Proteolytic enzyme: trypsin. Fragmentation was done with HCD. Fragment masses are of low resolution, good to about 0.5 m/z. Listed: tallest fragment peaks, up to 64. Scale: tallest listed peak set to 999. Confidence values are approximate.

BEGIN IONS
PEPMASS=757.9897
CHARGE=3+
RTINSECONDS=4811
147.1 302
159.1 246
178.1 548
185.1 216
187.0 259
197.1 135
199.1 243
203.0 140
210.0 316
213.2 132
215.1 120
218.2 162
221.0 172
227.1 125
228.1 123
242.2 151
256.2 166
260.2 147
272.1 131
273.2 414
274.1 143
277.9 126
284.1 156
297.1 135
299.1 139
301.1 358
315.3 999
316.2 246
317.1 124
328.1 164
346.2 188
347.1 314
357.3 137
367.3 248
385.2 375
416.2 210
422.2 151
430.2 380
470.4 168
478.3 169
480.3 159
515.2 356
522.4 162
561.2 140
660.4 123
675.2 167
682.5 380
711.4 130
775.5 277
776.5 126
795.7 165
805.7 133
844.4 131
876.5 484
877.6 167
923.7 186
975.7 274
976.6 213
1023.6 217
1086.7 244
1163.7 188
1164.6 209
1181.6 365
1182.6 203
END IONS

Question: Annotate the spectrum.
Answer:
147.1,y1
218.2,y2
315.3,y3
430.2,y4
660.4,y6
775.5,y7
876.5,y8
1023.6,y9
1181.6,y11
301.1,b2
416.2,b3
515.2,b4
675.2,b5
284.1,b2-NH3
844.4,b7-NH3
273.2,a2
159.1,Imm-W
776.5,y7 M+1
877.6,y8 M+1
1182.6,y11 M+1

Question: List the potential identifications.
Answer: NWDVC(+57.02)ADMVGTFTDTEDPAK 99%